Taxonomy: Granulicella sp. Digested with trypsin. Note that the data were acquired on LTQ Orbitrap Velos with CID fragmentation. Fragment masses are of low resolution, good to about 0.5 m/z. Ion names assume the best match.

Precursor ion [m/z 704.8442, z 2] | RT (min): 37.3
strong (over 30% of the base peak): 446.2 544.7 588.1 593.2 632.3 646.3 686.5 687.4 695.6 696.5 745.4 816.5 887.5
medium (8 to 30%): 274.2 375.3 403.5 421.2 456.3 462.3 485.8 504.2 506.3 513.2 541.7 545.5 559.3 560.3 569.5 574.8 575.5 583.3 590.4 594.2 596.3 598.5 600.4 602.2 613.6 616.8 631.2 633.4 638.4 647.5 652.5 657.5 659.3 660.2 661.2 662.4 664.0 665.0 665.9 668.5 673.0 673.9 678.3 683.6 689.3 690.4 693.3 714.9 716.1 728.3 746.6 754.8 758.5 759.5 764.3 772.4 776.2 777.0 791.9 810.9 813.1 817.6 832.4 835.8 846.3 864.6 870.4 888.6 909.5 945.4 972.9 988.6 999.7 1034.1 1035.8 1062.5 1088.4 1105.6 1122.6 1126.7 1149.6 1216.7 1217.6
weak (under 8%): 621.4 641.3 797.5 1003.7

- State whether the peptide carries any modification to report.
  Reportable modification: yes; oxidation on M4.

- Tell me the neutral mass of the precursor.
  1407.674 Da = 2 × (m/z − 1.00728).

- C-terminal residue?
  R, that is, arginine.

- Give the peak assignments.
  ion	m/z
y3	375.3
y4	446.2
y6	632.3
y7	745.4
y8	816.5
y9	887.5
y10	988.6
b3	274.2
b4	421.2
b6	593.2
b12	1105.6
b5-H2O	504.2
b7-H2O	646.3
b9-H2O	846.3
b10-H2O	945.4
prec-H2O++	695.6
y6 iso1	633.4
b7-H2O iso1	647.5
y7 iso1	746.6
y8 iso1	817.6

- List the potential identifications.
  DTGM[Oxidation]TAAISVAAER
Probability correct: 99%

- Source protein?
  Threonine synthase (HDF16_004733, A0A7W7ZI66, Granulicella aggregans), residues 100 to 113.

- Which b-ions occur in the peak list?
  b3, b4, b6 and b12.